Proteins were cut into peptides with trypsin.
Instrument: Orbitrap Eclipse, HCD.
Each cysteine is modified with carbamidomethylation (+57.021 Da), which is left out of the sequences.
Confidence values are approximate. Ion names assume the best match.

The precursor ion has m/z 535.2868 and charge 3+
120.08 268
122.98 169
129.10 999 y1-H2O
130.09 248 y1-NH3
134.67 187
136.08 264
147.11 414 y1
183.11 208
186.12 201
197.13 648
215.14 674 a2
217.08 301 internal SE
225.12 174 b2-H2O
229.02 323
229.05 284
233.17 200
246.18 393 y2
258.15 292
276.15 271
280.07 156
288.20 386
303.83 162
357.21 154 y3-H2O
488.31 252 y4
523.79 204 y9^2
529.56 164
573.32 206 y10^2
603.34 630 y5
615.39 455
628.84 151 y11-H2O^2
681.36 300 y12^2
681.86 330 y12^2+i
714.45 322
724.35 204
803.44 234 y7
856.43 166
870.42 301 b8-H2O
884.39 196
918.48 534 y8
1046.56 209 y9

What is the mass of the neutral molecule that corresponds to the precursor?
1602.839 Da = 3 × (m/z − 1.00728).

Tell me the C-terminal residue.
Lysine, written K.

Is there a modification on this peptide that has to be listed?
No reportable modification.

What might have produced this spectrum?
ELSEVKDSLDIEVK 99%

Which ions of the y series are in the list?
y1, y2, y4, y5, y7, y8, y9, y10 and y12.

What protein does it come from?
Endophilin-A1 (SH3GL2, Q99962), residues 123 to 136.

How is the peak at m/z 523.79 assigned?
m/z 523.79 is labelled y9^2, which refers to the last 9 residues (KDSLDIEVK), charge 2+.